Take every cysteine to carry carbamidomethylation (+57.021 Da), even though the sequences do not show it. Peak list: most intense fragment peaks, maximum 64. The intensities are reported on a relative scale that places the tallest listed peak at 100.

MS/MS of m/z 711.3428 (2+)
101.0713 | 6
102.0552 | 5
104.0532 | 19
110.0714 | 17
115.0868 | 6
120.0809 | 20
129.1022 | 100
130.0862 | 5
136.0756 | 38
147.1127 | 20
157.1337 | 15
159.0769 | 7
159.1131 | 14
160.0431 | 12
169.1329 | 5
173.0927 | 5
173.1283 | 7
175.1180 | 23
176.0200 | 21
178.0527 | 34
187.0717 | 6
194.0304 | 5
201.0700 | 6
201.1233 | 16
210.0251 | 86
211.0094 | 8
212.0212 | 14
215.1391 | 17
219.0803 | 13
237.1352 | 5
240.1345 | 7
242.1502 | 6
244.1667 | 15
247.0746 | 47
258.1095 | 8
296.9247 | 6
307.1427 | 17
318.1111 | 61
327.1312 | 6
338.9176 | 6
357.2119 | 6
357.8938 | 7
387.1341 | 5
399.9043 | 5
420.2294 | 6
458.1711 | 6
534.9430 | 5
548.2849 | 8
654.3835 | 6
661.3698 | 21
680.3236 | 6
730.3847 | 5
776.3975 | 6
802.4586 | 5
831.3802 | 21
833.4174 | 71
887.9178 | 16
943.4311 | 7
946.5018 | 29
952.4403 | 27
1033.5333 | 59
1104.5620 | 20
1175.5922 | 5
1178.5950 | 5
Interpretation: MDAASIGDLQLCK
Match confidence: near certain, 99%
Elemental formula: C58H100N16O21S2; Theoretical neutral mass: 1420.6690 Da; Precursor mass error: +1.4 ppm; Share of listed intensity explained: 48%; Bonds covered: 11 of 12; Protein match: Cathepsin D (cathD, Q7K485); Residues: 257-269; Protein's organism: Drosophila melanogaster; Observed mass: 1420.671 Da
Fragment ions: 147.1127 [y1]; 307.1427 [y2]; 420.2294 [y3]; 548.2849 [y4]; 661.3698 [y5]; 776.3975 [y6]; 833.4174 [y7]; 946.5018 [y8]; 1033.5333 [y9]; 1104.5620 [y10]; 247.0746 [b2]; 318.1111 [b3]; 129.1022 [y1-H2O]; 130.0862 [y1-NH3]; 458.1711 [b5-H2O]; 219.0803 [a2]; 258.1095 [DAA internal]; 101.0713 [Imm-Q]; 104.0532 [Imm-M]

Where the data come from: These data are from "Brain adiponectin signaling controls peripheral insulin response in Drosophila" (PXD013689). This one is from Drosophila melanogaster. Experimental condition: material: whole larvae lysate; extract: anti-Myc immunoprecipitation. The peptides come from proteins digested with trypsin. Instrument of acquisition: Q Exactive.